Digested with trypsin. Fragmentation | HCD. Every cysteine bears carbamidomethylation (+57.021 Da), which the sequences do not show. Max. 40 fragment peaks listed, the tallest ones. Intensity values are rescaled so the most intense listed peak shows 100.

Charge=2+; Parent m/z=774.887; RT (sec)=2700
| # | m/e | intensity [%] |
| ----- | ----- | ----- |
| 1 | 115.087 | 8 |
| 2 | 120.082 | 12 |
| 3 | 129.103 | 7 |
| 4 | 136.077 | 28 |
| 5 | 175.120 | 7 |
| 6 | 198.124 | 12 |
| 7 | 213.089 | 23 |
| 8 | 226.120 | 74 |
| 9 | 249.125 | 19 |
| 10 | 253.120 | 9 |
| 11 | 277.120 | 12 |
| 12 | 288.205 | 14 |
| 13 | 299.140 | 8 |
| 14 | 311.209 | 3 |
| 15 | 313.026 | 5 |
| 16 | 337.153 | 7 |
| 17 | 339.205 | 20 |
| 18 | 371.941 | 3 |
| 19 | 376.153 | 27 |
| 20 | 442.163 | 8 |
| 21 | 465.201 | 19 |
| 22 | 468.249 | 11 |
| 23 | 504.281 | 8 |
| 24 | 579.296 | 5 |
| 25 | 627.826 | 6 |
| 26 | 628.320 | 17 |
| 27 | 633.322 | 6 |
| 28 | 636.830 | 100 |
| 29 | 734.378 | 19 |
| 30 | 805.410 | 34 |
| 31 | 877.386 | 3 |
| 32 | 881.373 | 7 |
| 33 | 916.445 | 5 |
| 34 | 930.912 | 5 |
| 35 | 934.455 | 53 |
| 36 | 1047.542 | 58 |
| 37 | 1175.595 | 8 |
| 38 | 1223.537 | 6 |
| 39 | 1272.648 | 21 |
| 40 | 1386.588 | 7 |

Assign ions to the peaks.
120.082 = imm F; 175.120 = y1; 198.124 = internal-PQ-CO; 226.120 = internal-PQ; 249.125 = a2; 277.120 = b2; 288.205 = y2; 339.205 = internal-PQI; 468.249 = internal-EPQI; 504.281 = y4; 579.296 = y10-H2O++; 627.826 = y11-H2O++; 628.320 = y11-NH3++; 633.322 = y5; 636.830 = y11++; 734.378 = y6; 805.410 = y7; 916.445 = b8; 934.455 = y8; 1047.542 = y9; 1175.595 = y10; 1272.648 = y11

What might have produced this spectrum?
{"FEPQIQ[Deamidated]ATESEIR": "99%"}

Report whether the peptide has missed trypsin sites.
No missed sites.

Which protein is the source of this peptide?
Glycerol kinase 2 (GK2, Q14410), residues 487 to 499.

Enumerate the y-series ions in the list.
y1, y2, y4, y5, y6, y7, y8, y9, y10 and y11.

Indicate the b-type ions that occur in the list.
b2 and b8.